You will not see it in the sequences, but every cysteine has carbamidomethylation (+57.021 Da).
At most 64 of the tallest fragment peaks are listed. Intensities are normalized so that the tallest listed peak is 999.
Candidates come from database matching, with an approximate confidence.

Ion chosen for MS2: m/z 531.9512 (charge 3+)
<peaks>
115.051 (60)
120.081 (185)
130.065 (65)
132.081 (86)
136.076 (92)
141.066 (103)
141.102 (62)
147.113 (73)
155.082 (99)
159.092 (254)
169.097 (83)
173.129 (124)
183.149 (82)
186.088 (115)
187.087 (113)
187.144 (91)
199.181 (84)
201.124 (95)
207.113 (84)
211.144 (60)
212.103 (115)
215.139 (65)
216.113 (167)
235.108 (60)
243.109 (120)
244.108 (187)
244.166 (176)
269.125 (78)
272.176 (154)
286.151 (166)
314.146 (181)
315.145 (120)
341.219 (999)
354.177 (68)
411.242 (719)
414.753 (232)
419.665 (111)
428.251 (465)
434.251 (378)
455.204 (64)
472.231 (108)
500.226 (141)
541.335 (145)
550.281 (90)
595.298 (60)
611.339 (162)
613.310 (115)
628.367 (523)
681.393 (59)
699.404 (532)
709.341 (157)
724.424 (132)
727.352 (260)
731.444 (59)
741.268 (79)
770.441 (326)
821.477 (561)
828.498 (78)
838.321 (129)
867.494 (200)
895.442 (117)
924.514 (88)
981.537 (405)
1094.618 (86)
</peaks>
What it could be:
* GGAGAWLGGPAASLSPPK, probability 0.99
PTMs: none
Elemental formula: C72H112N20O21
Cleavages seen: 16 of 17
Taxon: Homo sapiens
Neutral mass: 1592.832 Da
Interpreted peaks:
147.113 → y1
244.166 → y2
341.219 → y3
428.251 → y4
541.335 → y5
628.367 → y6
699.404 → y7
770.441 → y8
867.494 → y9
434.251 → y9(2+)
924.514 → y10
981.537 → y11
1094.618 → y12
115.051 → b2
186.088 → b3
243.109 → b4
314.146 → b5
500.226 → b6
613.310 → b7
727.352 → b9
895.442 → b11
611.339 → y6-NH3
681.393 → y7-H2O
595.298 → b7-H2O
709.341 → b9-H2O
286.151 → a5
472.231 → a6
141.102 → internal PA-CO
155.082 → internal GP
169.097 → internal PA
173.129 → internal SL-CO
201.124 → internal SL
212.103 → internal GGP
315.145 → internal GAW
159.092 → imm. W

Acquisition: Species sampled: Homo sapiens. Sample conditions: strain: A549; material: cells; treatment: TNF-alpha; extract: diGly ubiquitin remnant enrichment, SCX fractionation; method: SILAC labelling; fraction: 1. The protease used was trypsin. The fragments were produced by HCD.